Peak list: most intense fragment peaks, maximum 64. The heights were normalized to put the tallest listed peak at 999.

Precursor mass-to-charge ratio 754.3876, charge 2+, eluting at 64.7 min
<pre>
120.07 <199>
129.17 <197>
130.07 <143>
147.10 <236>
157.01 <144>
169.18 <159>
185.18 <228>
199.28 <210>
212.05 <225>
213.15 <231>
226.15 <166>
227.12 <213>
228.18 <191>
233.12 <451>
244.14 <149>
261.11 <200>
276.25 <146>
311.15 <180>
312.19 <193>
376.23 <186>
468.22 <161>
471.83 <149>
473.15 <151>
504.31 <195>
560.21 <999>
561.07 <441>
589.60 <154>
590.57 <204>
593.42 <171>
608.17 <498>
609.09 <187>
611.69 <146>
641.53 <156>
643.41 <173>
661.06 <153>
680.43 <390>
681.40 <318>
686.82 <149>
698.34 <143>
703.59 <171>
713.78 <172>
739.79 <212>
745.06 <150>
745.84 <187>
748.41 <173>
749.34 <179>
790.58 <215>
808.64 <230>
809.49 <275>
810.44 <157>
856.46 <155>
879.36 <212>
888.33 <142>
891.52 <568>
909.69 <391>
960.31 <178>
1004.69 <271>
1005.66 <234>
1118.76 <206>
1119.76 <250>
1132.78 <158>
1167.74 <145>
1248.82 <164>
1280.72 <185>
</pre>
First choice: M(ox)LDQLTSTLAAAEK (confidence 99%)
Chemical formula: C63H110N16O24S
Precursor mass error: +0.5 ppm
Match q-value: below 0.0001
Species: Toxoplasma gondii
Neutral mass: 1506.761 Da
Order not shown by the fragments: M1-L2, T8-A12
Peaks accounted for:
120.07 a1
129.17 y1-H2O
147.10 y1
233.12 a2
261.11 b2
276.25 y2
376.23 b3
504.31 b4
703.59 y7
790.58 y8
888.33 b8-H2O
891.52 y9
1004.69 y10
1132.78 y11

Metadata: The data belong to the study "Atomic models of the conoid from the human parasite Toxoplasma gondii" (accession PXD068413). Taxon: Toxoplasma gondii. Isolated conoid preparation run on 12% Bis-Tris SDS-PAGE, lanes cut into three sections and pooled, in-gel trypsin digestion; 2 h gradient on C18 CSH nanocolumn, Orbitrap Eclipse OT-IT-HCD. For digestion, trypsin was used. Tandem mass spectra were obtained on Orbitrap Eclipse. Expect fragment mass errors of up to 0.5 m/z.